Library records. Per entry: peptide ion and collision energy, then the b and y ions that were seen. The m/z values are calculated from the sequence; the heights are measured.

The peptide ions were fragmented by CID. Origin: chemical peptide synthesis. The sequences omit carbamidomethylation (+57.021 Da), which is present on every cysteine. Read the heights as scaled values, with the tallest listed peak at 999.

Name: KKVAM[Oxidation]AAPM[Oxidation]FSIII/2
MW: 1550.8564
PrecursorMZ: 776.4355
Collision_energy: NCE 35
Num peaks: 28
245.186 23 y2
257.197 1 b2
356.266 9 b3
358.270 6 y3
427.303 20 b4
445.302 4 y4
554.288 27 b10++
574.338 52 b5
592.370 35 y5
597.804 108 b11++
645.375 265 b6
654.346 861 b12++
710.888 999 b13++
712.388 58 y13++
716.412 188 b7
739.406 37 y6
813.465 7 b8
836.459 131 y7
907.496 16 y8
960.501 20 b9
978.533 6 y9
1107.569 32 b10
1125.568 3 y10
1194.601 22 b11
1196.605 22 y11
1295.674 1 y12
1307.685 38 b12
1423.769 5 y13

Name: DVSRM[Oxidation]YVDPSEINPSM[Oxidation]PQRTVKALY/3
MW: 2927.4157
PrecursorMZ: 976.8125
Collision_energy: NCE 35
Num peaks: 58
295.165 15 y2
297.186 5 y5++
302.135 5 b3
366.202 21 y3
434.205 9 b7++
458.236 42 b4
489.790 17 y8++
491.719 10 b8++
494.297 171 y4
538.317 68 y9++
540.245 28 b9++
583.761 32 b10++
593.366 49 y5
605.271 47 b5
648.282 141 b11++
655.350 50 y11++
694.413 72 y6
703.877 253 y12++
704.824 212 b12++
760.898 95 y13++
761.846 133 b13++
768.334 107 b6
850.515 102 y7
867.403 470 b7
881.961 37 y15++
925.477 35 y16++
927.406 63 b16++
978.573 15 y8
982.430 999 b8
1031.517 49 y18++
1039.962 12 b18++
1075.626 411 y9
1079.483 29 b9
1081.052 34 y19++
1118.012 41 b19++
1162.583 80 y20++
1166.515 62 b10
1168.536 104 b20++
1218.070 776 b21++
1222.661 46 y10
1236.101 21 y21++
1282.118 183 b22++
1295.557 278 b11
1309.693 70 y11
1314.151 6 y22++
1317.636 34 b23++
1357.667 16 y23++
1374.178 17 b24++
1406.746 273 y12
1408.641 254 b12
1520.789 88 y13
1522.684 286 b13
1619.737 1 b14
1633.873 10 y14
1706.769 5 b15
1762.916 3 y15
1849.948 1 y16
1853.804 21 b16

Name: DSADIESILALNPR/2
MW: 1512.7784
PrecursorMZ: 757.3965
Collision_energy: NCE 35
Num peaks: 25
272.172 354 y2
274.103 10 b3
386.215 999 y3
389.130 38 b4
499.299 456 y4
502.214 73 b5
506.793 1 y9++
563.335 2 y10++
570.336 691 y5
631.257 77 b6
656.367 7 y12++
683.420 497 y6
718.289 52 b7
796.504 87 y7
831.373 198 b8
883.536 164 y8
944.457 346 b9
1012.579 199 y9
1015.494 319 b10
1125.663 36 y10
1128.578 802 b11
1240.690 13 y11
1242.621 387 b12
1311.727 2 y12
1339.674 7 b13

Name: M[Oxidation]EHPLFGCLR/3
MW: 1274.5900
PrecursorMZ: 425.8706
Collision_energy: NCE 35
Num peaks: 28
144.605 1 y2++
175.119 37 y1
207.576 3 b3++
224.620 49 y3++
253.131 168 y4++
256.102 5 b4++
277.085 30 b2
288.203 131 y2
312.644 249 b5++
326.665 342 y5++
383.207 48 y6++
386.178 165 b6++
414.144 404 b3
431.734 219 y7++
448.234 206 y3
494.704 29 b8++
500.263 111 y8++
505.255 916 y4
511.197 22 b4
551.246 7 b9++
564.785 71 y9++
624.281 274 b5
652.324 999 y5
765.408 25 y6
771.349 38 b6
828.371 10 b7
862.460 15 y7
988.402 2 b8

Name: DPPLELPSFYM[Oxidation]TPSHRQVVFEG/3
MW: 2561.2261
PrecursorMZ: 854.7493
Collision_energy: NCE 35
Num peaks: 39
310.140 23 b3
352.150 8 y3
423.224 44 b4
451.219 3 y4
486.257 3 y8++
550.287 13 y5
552.266 84 b5
578.299 9 y10++
665.350 260 b6
678.346 17 y6
702.340 10 y12++
762.403 28 b7
834.447 10 y7
857.406 1 y14++
900.922 27 y15++
942.951 5 b16++
949.449 999 y16++
971.506 4 y8
996.504 12 b9
1005.991 404 y17++
1006.980 138 b17++
1056.515 16 b18++
1058.538 7 y9
1070.512 361 y18++
1106.049 31 b19++
1127.054 148 y19++
1155.591 11 y10
1159.567 5 b10
1175.580 931 y20++
1179.583 11 b20++
1256.638 4 y11
1306.602 4 b11
1403.674 2 y12
1407.650 2 b12
1504.703 1 b13
1566.737 2 y13
1713.805 1 y14
1800.837 1 y15
1897.890 1 y16

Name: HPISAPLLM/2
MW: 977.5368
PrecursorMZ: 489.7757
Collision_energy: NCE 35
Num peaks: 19
150.058 153 y1
218.121 2 b4++
235.119 10 b2
263.142 181 y2
302.166 11 b6++
348.203 12 b3
358.708 52 b7++
376.226 17 y3
415.250 999 b8++
435.235 11 b4
473.279 102 y4
506.272 79 b5
544.316 6 y5
603.325 8 b6
631.348 4 y6
716.409 434 b7
744.432 4 y7
829.493 753 b8
841.485 2 y8

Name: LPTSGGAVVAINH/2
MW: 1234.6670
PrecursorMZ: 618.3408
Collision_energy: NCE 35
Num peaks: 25
211.144 45 b2
270.120 140 y2
312.192 55 b3
383.204 88 y3
399.224 51 b4
419.233 5 y9++
454.241 293 y4
456.245 58 b5
513.267 59 b6
513.272 59 y11++
553.309 502 y5
561.799 999 y12++
584.304 93 b7
652.378 224 y6
683.372 157 b8
723.415 85 y7
780.436 209 y8
782.441 149 b9
837.458 313 y9
853.478 135 b10
924.490 282 y10
966.562 127 b11
1025.537 323 y11
1080.605 149 b12
1122.590 20 y12

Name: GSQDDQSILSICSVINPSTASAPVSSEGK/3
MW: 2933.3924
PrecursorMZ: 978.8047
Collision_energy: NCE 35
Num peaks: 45
273.119 9 b3
333.177 45 y3
352.185 18 y7++
388.146 16 b4
420.209 54 y4
431.219 30 y9++
503.173 51 b5
507.241 167 y5
517.262 27 y11++
606.309 72 y6
609.304 350 y13++
631.232 130 b6
666.326 458 y14++
703.362 999 y7
718.264 194 b7
722.868 165 y15++
772.402 170 y16++
774.399 318 y8
831.348 579 b8
861.431 506 y9
895.933 940 y18++
932.468 451 y10
944.432 869 b9
952.475 930 y19++
995.991 337 y20++
1031.464 165 b10
1033.516 298 y11
1052.533 724 y21++
1109.075 457 y22++
1120.548 190 y12
1144.548 444 b11
1152.591 408 y23++
1216.620 275 y24++
1217.601 612 y13
1274.134 209 y25++
1304.579 143 b12
1331.644 679 y14
1331.647 679 y26++
1391.611 127 b13
1444.728 86 y15
1490.679 170 b14
1543.796 15 y16
1603.763 209 b15
1630.828 64 y17
1717.806 180 b16

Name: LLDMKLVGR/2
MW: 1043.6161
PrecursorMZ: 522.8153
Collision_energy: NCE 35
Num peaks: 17
222.650 1 y4++
286.698 3 y5++
352.218 6 y6++
357.715 27 b6++
407.249 6 b7++
435.760 6 b8++
444.293 945 y4
466.273 886 y8++
473.243 69 b4
572.388 620 y5
601.338 74 b5
703.428 558 y6
714.422 122 b6
813.490 100 b7
818.455 999 y7
870.512 33 b8
931.539 76 y8

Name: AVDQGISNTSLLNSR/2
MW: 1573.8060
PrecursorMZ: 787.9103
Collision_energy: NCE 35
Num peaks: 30
262.151 53 y2
286.140 20 b3
376.194 239 y3
395.725 1 y7++
414.198 53 b4
471.220 59 b5
489.278 342 y4
496.262 1 y9++
581.315 7 y11++
584.304 248 b6
602.362 136 y5
645.344 182 y12++
671.336 81 b7
689.394 246 y6
702.857 282 y13++
752.392 12 y14++
785.379 1 b8
790.442 3 y7
886.427 112 b9
904.485 205 y8
973.458 96 b10
991.517 999 y9
1086.543 126 b11
1104.601 125 y10
1161.622 239 y11
1199.627 166 b12
1289.681 18 y12
1313.670 75 b13
1400.702 25 b14
1404.708 19 y13

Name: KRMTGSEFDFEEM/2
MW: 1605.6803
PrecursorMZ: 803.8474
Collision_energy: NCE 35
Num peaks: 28
279.101 27 y2
285.203 6 b2
395.697 8 b7++
408.144 17 y3
416.244 13 b3
469.232 23 b8++
517.292 52 b4
526.745 71 b9++
555.212 96 y4
574.313 22 b5
600.279 40 b10++
661.345 24 b6
664.801 364 b11++
670.239 59 y5
729.322 999 b12++
790.388 293 b7
817.307 16 y6
937.456 115 b8
946.350 9 y7
1033.382 16 y8
1052.483 437 b9
1090.403 13 y9
1191.451 14 y10
1199.551 105 b10
1322.492 14 y11
1328.594 102 b11
1457.637 5 b12
1478.593 25 y12

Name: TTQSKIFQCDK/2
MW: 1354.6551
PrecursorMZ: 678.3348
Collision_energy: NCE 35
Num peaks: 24
203.103 20 b2
262.140 52 y2
330.190 6 b6++
331.161 22 b3
349.152 4 y5++
418.193 128 b4
422.170 370 y3
469.742 26 y7++
513.258 36 y8++
546.288 146 b5
550.229 234 y4
577.287 428 y9++
605.282 37 b10++
627.811 289 y10++
659.372 460 b6
697.297 977 y5
806.441 210 b7
810.381 999 y6
934.499 191 b8
938.476 270 y7
1025.508 569 y8
1094.530 68 b9
1153.567 140 y9
1209.557 303 b10

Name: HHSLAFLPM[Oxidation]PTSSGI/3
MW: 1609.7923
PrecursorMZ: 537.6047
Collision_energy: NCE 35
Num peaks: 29
189.123 56 y2
238.124 3 b4++
273.643 6 b5++
275.125 4 b2
276.155 75 y3
347.177 52 b6++
362.157 20 b3
363.187 51 y4
403.719 472 b7++
452.245 24 b8++
464.235 73 y5
475.241 17 b4
525.763 249 b9++
546.278 24 b5
561.288 165 y6
574.289 6 b10++
624.813 46 b11++
668.329 391 b12++
693.347 70 b6
708.323 24 y7
711.845 300 b13++
737.374 4 y14++
740.356 999 b14++
805.376 153 y8
806.431 218 b7
903.484 2 b8
918.460 13 y9
1050.519 4 b9
1065.529 1 y10